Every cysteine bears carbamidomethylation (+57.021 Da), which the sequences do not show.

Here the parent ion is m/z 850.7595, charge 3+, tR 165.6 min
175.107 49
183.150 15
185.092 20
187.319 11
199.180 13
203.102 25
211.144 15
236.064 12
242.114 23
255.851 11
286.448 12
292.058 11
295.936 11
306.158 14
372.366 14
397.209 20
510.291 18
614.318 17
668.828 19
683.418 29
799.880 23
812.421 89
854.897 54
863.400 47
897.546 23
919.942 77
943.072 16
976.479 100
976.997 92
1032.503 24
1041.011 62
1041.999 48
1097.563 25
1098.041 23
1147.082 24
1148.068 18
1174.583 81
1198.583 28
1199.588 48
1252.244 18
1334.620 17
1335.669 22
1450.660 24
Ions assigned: 614.318 y(4), 812.421 y(6), 1198.583 y(10), 1335.669 y(11), 1450.660 y(12), 863.400 y(14)^2+, 919.942 y(15)^2+, 976.479 y(16)^2+, 1041.011 y(17)^2+, 1097.563 y(18)^2+, 1174.583 y(20)^2+, 203.102 b(2), 854.897 y(14)-NH3^2+, 1032.503 y(17)-NH3^2+, 185.092 b(2)-H2O, 242.114 b(3)-H2O, 1041.999 b(19)-NH3^2+, 175.107 a(2), 183.150 int PL-CO, 211.144 int PL, 397.209 int GPLE
Matches:
#1 TTGPLELLQFDHGQSNPTYYIR	99%
Formula: C115H172N30O36
Bond coverage: 11 of 21
Protein's organism: Homo sapiens
Measured neutral mass: 2549.257 Da
Stretches of unproven order: G3-P4, Q9-F10, G13-N16, P17-T18, Y19-R22

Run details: The material is from Homo sapiens. Sample details: strain: K562; treatment: none (nuclear proteome); extract: nuclear extract, FASP digest; method: label-free, SAX fractionation; fraction: SAX pH 4. Which fragmentation method? HCD.